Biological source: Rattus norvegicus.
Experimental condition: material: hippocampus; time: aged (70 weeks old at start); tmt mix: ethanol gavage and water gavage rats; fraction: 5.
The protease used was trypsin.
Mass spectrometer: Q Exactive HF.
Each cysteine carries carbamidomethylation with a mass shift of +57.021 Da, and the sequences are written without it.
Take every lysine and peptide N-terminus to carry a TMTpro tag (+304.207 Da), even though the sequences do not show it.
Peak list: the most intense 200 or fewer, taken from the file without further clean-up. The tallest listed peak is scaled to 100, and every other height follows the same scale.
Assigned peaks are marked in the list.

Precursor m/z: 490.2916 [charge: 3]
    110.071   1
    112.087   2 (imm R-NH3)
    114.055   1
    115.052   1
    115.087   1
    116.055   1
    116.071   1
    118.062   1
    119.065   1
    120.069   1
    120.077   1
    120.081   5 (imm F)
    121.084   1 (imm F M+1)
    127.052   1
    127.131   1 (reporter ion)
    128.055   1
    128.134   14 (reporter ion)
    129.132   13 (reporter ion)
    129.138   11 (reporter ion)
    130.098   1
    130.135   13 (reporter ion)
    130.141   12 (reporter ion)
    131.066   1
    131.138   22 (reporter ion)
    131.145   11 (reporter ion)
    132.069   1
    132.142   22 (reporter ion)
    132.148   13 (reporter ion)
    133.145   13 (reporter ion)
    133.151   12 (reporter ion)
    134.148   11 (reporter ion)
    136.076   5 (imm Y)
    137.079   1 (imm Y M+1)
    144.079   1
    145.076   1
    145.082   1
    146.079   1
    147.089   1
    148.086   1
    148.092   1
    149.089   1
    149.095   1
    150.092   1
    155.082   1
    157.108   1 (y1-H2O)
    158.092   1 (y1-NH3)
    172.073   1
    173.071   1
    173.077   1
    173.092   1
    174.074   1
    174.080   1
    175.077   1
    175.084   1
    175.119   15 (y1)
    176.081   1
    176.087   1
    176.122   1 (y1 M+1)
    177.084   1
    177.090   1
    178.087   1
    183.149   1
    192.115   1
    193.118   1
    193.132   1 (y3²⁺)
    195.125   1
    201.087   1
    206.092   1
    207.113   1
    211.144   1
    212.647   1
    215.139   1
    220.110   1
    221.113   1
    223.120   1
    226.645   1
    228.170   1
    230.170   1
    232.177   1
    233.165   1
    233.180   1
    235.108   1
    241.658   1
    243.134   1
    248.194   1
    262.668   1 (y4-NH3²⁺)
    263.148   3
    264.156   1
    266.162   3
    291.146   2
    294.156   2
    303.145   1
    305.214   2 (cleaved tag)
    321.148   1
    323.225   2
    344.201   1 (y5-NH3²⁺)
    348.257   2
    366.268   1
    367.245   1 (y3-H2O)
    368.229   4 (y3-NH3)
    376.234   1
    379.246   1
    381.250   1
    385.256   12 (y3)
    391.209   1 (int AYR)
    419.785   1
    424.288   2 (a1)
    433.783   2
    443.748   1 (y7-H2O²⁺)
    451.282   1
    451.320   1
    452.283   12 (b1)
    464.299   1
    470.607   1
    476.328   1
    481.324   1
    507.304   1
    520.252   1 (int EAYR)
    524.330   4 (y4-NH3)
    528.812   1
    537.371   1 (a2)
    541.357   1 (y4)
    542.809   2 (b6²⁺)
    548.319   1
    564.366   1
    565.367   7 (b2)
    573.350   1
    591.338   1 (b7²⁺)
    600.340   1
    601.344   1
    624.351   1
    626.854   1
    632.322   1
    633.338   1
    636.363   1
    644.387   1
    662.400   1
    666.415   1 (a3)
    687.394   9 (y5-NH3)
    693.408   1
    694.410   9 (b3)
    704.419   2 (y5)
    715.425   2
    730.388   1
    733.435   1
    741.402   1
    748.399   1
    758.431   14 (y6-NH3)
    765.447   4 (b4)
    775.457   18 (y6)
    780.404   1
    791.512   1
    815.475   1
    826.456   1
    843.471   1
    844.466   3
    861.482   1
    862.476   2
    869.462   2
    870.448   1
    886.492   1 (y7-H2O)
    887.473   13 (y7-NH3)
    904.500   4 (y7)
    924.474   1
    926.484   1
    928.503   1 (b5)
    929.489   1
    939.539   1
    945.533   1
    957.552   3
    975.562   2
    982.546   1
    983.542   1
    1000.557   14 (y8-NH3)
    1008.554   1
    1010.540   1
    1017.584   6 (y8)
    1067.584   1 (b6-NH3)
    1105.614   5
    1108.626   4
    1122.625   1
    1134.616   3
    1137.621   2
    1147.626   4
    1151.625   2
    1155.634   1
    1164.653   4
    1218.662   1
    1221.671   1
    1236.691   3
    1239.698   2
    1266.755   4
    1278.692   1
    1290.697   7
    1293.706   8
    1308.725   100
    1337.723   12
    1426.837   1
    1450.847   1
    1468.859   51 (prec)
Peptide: FLEAYRPIR
Confidence: 0.99
Other possibilities: none
Modifications: only the fixed ones | Explained intensity: 61% | Protein: Transitional endoplasmic reticulum ATPase (Vcp, P46462) | Residues: 139-147 | Observed mass: 1467.853 Da | Stretches of unproven order: none